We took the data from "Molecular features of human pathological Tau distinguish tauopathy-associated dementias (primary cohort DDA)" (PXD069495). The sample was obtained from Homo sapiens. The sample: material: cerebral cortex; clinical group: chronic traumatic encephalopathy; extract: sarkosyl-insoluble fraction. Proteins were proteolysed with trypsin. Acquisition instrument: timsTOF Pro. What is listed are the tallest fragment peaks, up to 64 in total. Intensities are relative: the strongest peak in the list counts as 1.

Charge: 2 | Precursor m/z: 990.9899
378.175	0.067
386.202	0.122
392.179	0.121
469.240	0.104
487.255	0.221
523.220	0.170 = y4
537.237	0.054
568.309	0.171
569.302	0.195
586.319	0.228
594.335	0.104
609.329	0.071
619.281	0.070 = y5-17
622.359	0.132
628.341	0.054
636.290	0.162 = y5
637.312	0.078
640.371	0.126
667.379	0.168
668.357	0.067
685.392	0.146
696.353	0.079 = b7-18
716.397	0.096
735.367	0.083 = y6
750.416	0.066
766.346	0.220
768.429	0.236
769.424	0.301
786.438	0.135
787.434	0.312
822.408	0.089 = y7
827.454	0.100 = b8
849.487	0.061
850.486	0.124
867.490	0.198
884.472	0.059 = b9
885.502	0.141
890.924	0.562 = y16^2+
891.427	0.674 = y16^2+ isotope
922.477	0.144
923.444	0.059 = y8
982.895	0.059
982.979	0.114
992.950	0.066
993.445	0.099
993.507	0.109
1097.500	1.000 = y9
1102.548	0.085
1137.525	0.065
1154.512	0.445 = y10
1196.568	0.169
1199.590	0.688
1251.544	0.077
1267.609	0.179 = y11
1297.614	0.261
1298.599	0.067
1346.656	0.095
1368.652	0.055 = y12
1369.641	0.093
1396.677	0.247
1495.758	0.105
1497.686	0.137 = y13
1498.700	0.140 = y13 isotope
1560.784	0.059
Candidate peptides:
1. SLPSVETLGC[Propionamide]TSVIC[Propionamide]SDK: 99%
Monoisotopic mass: 1979.9544 Da
Error: +5.5 ppm
Share of listed intensity explained: 38%
Bond coverage: 11 of 17
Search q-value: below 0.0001
Measured neutral mass: 1979.965 Da
Residues whose order the peaks leave open: S1-L2, P3-V5, C15-K18
Looks chimeric with: TVTNAVVTVPAYFNDSQR/2 at m/z 991.50, with b6 586.319, b7 685.392, y6 766.346, b8 786.438, b9 885.502, y10 1196.568, y11 1297.614, y12 1396.677, y13 1495.758